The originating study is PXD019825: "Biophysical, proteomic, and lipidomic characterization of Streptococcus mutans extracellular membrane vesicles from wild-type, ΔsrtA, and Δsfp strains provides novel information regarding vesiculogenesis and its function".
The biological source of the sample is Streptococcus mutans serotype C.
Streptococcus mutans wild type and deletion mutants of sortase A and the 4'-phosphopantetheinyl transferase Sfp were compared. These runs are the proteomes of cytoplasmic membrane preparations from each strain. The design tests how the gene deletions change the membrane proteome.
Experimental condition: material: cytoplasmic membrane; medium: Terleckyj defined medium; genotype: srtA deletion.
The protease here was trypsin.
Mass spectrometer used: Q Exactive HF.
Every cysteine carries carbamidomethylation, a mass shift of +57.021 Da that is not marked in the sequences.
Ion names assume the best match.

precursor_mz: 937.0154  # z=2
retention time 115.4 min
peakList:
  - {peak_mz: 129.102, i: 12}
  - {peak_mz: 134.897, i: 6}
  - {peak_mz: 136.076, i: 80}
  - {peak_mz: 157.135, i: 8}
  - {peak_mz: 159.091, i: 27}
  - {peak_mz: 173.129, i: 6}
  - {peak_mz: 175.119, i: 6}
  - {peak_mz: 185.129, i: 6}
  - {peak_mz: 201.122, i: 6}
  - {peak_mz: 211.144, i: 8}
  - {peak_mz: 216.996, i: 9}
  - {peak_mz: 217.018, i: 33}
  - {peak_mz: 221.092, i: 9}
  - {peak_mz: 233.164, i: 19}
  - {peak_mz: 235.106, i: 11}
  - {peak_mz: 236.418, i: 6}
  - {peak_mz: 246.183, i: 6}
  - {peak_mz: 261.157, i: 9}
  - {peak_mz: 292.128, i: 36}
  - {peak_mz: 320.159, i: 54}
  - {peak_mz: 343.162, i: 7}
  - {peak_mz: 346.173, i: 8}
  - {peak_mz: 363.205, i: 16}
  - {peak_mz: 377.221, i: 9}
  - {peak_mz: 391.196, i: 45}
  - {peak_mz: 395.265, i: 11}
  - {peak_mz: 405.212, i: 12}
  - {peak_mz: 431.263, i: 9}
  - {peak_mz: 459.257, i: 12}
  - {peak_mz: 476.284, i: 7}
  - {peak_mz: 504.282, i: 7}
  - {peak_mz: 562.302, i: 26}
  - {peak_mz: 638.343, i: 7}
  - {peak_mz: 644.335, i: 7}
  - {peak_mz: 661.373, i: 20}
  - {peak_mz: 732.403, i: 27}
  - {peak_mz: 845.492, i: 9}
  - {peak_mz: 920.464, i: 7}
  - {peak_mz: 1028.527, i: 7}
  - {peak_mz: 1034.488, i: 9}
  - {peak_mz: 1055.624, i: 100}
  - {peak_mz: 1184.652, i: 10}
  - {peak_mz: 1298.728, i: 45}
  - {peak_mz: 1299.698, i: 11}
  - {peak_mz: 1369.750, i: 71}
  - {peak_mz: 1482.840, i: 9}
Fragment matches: 246.183 y2; 431.263 y4; 562.302 y5; 661.373 y6; 732.403 y7; 845.492 y8; 1055.624 y10; 1184.652 y11; 1298.728 y12; 1369.750 y13; 1482.840 y14; 320.159 b3; 391.196 b4; 504.282 b5; 1028.527 b10; 644.335 y6-NH3; 129.102 a2; 363.205 a4; 476.284 a5; 157.135 int. AI-CO; 185.129 int. AI; 211.144 int. PL; 221.092 int. GY; 235.106 int. YA; 292.128 int. GYA; 395.265 int. PLIA; 405.212 int. GYAI; 136.076 immonium Y
ID: VGYAIANEPLIAVMNAVK (0.99)
PTMs: none | Formula: C85H141N21O24S | Error: -0.9 ppm | Cleavages seen: 12 of 17 | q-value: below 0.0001 | Source protein: Histidinol-phosphate aminotransferase (hisC, Q8DTQ4) | Taxon: Streptococcus mutans | Measured neutral mass: 1872.016 Da | Order not shown by the fragments: V1-Y3, P9-L10, N15-A16, V17-K18